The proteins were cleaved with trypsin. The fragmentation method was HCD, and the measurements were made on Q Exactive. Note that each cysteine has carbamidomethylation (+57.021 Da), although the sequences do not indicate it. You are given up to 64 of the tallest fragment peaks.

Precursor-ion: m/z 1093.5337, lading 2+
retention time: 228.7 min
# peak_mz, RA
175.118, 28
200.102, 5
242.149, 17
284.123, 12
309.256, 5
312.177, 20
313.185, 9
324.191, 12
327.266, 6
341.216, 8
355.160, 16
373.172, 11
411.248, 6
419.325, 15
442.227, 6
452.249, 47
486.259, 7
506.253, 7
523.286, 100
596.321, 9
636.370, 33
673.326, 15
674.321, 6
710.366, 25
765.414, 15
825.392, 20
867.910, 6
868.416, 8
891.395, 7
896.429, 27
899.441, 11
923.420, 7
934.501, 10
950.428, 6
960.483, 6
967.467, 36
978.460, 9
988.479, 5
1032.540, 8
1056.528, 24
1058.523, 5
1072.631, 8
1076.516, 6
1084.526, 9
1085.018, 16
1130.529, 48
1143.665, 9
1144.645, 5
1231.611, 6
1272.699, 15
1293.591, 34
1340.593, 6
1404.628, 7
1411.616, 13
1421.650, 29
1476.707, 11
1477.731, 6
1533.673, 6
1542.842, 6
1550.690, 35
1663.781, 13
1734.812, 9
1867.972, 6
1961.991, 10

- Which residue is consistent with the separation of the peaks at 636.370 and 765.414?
  They sit 129.044 apart, and that matches glutamate (E) (residue mass 129.043).

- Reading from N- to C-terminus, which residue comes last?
  Arginine (R)

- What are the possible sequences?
  (pyro)-QVLQALEQYYAADNANVHR [0.99]

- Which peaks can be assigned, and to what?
  523.286 [b5+] | 1130.529 [y10+] | 452.249 [b4+] | 967.467 [y9+] | 1550.690 [y13+] | 1293.591 [y11+] | 636.370 [b6+] | 1421.650 [y12+] | 175.118 [y1+] | 896.429 [y8+] | 710.366 [y6+] | 1056.528 [b9+] | 825.392 [y7+] | 312.177 [y2+] | 242.149 [internal LQ] | 1085.018 [parent-NH3++] | 765.414 [b7+] | 1663.781 [y14+] | 324.191 [b3+] | 1476.707 [b13+] | 1084.526 [parent-H2O++] | 1734.812 [y15+] | 313.185 [internal LQA] | 596.321 [y5+] | 868.416 [y15++ isotope] | 341.216 [internal VLQ] | 1404.628 [y12-NH3+] | 923.420 [y16-NH3++] | 442.227 [internal QALE] | 1533.673 [y13-NH3+] | 411.248 [y3+] | 867.910 [y15++] | 200.102 [internal QA] | 988.479 [y17++]

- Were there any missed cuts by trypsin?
  There are none.